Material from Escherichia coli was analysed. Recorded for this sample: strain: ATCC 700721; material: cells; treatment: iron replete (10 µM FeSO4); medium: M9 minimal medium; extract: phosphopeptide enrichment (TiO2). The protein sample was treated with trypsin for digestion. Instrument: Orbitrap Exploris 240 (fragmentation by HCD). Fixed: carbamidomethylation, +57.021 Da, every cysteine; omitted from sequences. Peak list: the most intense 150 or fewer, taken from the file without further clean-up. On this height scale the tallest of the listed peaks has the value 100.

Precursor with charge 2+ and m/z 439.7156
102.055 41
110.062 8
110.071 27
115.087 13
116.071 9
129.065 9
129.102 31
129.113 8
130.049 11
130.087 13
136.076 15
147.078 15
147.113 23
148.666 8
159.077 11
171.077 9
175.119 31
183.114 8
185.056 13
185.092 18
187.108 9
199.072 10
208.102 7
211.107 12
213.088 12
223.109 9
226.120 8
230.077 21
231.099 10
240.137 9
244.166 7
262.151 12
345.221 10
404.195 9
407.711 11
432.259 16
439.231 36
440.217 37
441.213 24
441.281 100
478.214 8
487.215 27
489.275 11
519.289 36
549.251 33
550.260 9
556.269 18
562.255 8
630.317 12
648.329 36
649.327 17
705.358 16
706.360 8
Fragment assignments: [(102.055, "a(1)"), (129.113, "imm R"), (175.119, "y(1)"), (213.088, "b(2)-H2O"), (231.099, "b(2)"), (345.221, "y(3)"), (432.259, "y(4)"), (519.289, "y(5)"), (630.317, "y(6)-H2O"), (648.329, "y(6)"), (649.327, "y(6) iso1")]
Peptide matches:
  ETESSAVR: 99%
Mods: none
Formula: C34H59N11O16
Precursor error: +2.9 ppm
Bonds covered: 5 of 7
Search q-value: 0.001
Taxon: Escherichia coli
Neutral mass: 877.417 Da